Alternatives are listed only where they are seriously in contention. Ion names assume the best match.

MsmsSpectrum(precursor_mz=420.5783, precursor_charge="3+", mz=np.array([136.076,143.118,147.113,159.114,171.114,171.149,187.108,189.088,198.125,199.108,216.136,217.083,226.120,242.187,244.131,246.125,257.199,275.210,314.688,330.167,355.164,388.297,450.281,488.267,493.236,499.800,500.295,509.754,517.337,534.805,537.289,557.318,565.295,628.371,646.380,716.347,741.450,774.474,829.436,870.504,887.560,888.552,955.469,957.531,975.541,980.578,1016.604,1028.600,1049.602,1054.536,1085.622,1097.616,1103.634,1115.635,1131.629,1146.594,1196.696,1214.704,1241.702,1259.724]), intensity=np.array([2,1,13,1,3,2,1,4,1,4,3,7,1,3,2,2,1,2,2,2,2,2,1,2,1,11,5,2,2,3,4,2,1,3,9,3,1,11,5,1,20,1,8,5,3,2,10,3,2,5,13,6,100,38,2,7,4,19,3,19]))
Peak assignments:
  147.113 y1
  189.088 int SE-CO
  216.136 a2
  217.083 int SE
  226.120 b2-H2O
  242.187 int LK
  244.131 b2
  257.199 y2-H2O
  275.210 y2
  314.688 y5-H2O(2+)
  330.167 int SEL
  355.164 b3-H2O
  388.297 y3
  499.800 y8-H2O(2+)
  500.295 y8-NH3(2+)
  517.337 y4
  557.318 b9(2+)
  628.371 y5-H2O
  646.380 y5
  774.474 y6
  887.560 y7
  1016.604 y8
  1085.622 y9-H2O
  1103.634 y9
  1259.724 p
Sequence: [Carbamidomethyl]-VSELKEELKK (85%)
Calculated monoisotopic mass: 1258.7133 Da; Error: -0.2 ppm; Bonds covered: 9 of 9; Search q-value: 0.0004; Protein: Heterogeneous nuclear ribonucleoprotein U (HNRNPU, Q00839); Protein positions: 13-22; Species: Homo sapiens; Precursor neutral mass: 1258.713 Da

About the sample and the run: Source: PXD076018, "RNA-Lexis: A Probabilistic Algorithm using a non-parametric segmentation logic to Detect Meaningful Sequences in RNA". Biological source: Homo sapiens. The digesting enzyme was trypsin. The instrument in this experiment was Orbitrap Exploris 480. Where isotope peaks gave a fragment's charge, it was converted to its singly charged m/z.